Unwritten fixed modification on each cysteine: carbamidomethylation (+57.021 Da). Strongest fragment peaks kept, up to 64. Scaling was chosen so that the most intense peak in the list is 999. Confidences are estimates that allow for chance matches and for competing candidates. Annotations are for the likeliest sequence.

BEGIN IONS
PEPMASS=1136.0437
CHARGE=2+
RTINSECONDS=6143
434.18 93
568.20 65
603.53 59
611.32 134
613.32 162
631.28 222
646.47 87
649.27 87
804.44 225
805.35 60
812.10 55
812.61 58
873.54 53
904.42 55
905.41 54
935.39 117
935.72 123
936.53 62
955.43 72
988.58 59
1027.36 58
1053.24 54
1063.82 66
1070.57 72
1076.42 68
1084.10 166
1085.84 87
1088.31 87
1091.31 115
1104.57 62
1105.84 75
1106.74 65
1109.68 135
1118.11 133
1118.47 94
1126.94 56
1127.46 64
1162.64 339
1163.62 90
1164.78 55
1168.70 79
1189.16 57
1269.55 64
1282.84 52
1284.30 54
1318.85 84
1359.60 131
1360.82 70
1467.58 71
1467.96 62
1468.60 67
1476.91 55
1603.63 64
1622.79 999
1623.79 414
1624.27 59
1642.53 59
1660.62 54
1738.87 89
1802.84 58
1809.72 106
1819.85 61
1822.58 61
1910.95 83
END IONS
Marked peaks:
- 434.18: y4
- 631.28: b6-H2O
- 646.47: y6
- 649.27: b6
- 804.44: y8
- 805.35: y8 iso1
- 812.10: y16²⁺
- 935.72: y9
- 936.53: y9 iso1
- 955.43: y19²⁺
- 1091.31: b10-H2O
- 1109.68: b10
- 1162.64: y12
- 1163.62: y12 iso1
- 1467.58: b14
- 1622.79: y16
- 1623.79: y16 iso1
- 1738.87: b17
- 1819.85: b18-H2O
Candidate peptides:
- FLTTGEPM[Oxidation]SEGGLMGTLVDTAK | very likely
Modifications: oxidation on M8
Theoretical neutral mass: 2270.0810 Da
Bonds covered: 8 of 21
Organism: Prymnesium parvum
Observed mass: 2270.073 Da

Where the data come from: Sample source (organism): Prymnesium parvum. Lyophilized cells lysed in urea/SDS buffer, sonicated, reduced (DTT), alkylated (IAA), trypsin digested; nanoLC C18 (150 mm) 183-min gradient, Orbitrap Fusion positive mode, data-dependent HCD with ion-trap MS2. Digested with trypsin. Instrument and fragmentation method: Orbitrap Fusion, CID. Fragment tolerance: 0.5 m/z.